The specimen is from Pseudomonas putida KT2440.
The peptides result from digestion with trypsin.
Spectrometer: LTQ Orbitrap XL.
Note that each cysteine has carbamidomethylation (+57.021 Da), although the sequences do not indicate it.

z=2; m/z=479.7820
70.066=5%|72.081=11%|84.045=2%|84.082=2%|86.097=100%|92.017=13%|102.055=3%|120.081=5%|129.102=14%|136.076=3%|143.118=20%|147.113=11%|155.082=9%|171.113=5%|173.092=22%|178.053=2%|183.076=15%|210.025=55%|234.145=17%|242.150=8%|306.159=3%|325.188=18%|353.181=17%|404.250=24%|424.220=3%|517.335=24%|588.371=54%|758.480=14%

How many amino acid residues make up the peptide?
The peptide is 10 residues long.

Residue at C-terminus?
K, lysine.

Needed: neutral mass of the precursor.
957.549 Da, obtained as 2 × (m/z − 1.00728).

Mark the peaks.
147.113: y1 +K
234.145: y2 +S
404.250: y4 +GL
517.335: y5 +L
588.371: y6 +A
758.480: y8 +GL
129.102: y1-H2O
183.076: b2-H2O
353.181: b4-H2O
424.220: b5-H2O
102.055: a1
173.092: a2
143.118: internal GL-CO
171.113: internal GL
242.150: internal AGL
84.045: imm(E-H2O)
84.082: imm(K-NH3)
86.097: imm(L/I)

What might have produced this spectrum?
EAGLALGLSK
Probability: 99%
Also possible: none in contention

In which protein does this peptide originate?
Amino acid ABC transporter, permease protein (PP_0281, Q88R53), residues 128 to 137.

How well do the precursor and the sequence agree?
m/z (calc) = 479.7820; error = -0.1 ppm.

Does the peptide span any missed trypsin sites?
It has none.